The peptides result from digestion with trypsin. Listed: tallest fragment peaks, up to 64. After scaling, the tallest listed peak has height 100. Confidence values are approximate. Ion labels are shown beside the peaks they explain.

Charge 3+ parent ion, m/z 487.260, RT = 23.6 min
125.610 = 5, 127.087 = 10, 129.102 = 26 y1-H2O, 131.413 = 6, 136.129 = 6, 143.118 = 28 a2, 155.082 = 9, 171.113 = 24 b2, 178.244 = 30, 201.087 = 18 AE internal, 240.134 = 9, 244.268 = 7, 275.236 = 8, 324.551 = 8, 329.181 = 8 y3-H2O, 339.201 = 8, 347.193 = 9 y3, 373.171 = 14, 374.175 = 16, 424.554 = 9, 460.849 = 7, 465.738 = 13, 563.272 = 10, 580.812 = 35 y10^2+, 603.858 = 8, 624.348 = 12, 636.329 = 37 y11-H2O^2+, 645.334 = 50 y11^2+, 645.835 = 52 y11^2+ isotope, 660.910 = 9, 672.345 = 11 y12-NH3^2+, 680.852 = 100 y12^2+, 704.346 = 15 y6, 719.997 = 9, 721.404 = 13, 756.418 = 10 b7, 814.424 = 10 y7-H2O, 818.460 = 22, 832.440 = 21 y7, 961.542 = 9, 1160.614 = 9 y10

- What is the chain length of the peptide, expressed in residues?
  It contains 13 residues.

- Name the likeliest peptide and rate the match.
  VAEAEKKVEEAEK (near certain, 99%)

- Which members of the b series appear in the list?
  b2 and b7.

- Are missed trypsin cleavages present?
  missed=2; after K6 and K7.

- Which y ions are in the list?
  y3, y6, y7, y10, y11 and y12.

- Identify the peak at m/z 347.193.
  Peak at m/z 347.193, assigned y3: the last 3 residues (AEK), charge 1+.